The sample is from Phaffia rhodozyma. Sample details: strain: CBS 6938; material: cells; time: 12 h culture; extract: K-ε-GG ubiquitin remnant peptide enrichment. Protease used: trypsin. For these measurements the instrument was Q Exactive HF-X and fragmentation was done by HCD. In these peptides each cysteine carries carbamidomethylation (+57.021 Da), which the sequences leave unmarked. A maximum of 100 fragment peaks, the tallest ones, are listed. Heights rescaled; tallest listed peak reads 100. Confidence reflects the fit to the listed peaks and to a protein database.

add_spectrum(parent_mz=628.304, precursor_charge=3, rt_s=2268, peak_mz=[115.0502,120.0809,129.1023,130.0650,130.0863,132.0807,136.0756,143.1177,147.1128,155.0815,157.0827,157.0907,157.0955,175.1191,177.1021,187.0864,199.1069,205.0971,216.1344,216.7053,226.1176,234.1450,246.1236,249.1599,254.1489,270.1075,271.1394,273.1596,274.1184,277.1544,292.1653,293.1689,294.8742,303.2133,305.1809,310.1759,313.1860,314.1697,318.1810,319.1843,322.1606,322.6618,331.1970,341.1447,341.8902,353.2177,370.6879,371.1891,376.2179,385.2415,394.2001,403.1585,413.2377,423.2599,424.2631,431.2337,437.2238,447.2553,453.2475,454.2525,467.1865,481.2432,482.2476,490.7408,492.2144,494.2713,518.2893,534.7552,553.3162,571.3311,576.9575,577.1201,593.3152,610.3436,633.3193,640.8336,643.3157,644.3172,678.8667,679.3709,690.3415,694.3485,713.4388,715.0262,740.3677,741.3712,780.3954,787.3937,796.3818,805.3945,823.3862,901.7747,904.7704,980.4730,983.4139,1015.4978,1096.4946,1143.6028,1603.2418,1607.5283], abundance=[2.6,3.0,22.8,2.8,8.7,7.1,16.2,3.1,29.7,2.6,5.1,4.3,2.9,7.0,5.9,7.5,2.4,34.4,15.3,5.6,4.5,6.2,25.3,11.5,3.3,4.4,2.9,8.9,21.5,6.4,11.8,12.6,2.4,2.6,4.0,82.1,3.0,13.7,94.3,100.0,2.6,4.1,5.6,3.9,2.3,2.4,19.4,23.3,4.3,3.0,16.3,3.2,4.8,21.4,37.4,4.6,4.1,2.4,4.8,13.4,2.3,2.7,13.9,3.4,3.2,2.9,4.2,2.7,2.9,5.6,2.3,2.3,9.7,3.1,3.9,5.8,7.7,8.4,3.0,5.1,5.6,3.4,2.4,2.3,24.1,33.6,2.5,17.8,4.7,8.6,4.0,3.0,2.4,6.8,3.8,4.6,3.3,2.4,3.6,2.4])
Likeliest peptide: SWEAEHKDLPGDAAAASK
Confidence: almost certain, 99%
Formula: C81H123N23O29; Calculated mass: 1881.8857 Da; Intensity explained: 22%; Bond coverage: 15 of 17; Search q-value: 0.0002; Species: Phaffia rhodozyma; Order taken from the database: S1-W2, A4-E5
Peaks accounted for: 147.1128 is y1; 234.1450 is y2; 305.1809 is y3; 376.2179 is y4; 447.2553 is y5; 518.2893 is y6; 633.3193 is y7; 690.3415 is y8; 787.3937 is y9; 394.2001 is y9++; 1015.4978 is y11; 1143.6028 is y12; 640.8336 is y13++; 805.3945 is y16++; 274.1184 is b2; 403.1585 is b3; 983.4139 is b8; 492.2144 is b8++; 1096.4946 is b9; 129.1023 is y1-H2O; 130.0863 is y1-NH3; 216.1344 is y2-H2O; 796.3818 is y16-H2O++; 246.1236 is a2